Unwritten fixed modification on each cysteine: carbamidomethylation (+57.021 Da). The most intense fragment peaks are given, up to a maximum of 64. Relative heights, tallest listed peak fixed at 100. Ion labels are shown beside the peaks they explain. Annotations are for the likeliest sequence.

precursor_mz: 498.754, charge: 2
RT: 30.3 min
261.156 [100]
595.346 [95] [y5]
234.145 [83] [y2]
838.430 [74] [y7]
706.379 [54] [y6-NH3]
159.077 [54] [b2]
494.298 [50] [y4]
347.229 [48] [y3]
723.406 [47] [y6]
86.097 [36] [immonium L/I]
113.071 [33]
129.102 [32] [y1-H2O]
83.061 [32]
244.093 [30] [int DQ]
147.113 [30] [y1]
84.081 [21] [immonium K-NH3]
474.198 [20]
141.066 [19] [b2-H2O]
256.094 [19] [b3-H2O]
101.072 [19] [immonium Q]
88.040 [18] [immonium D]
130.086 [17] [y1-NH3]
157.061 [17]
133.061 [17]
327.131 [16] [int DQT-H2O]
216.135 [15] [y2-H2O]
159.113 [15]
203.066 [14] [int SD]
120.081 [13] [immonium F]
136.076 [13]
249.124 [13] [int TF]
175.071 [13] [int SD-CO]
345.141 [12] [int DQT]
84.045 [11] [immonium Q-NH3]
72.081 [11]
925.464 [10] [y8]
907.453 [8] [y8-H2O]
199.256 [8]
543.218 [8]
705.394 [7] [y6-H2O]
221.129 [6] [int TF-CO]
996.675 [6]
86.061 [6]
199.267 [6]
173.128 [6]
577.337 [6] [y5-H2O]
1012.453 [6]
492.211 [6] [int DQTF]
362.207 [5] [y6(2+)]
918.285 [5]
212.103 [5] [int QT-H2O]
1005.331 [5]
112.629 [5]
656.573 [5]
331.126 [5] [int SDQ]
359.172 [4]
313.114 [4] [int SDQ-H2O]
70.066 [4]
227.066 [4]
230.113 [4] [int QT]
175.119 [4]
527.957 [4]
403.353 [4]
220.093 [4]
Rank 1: ASDQTFLSK [confident, 99%]
Modified residues: none
Formula: C43H69N11O16
Calculated mass: 995.4924 Da
Share of listed intensity explained: 72%
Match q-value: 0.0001
Precursor neutral mass: 995.493 Da
Order not shown by the fragments: none

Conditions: Source species: Schistosoma mansoni. Recorded for this sample: material: esophageal fragment; time: adult, 45 days after mouse infection. Cleavage enzyme: trypsin.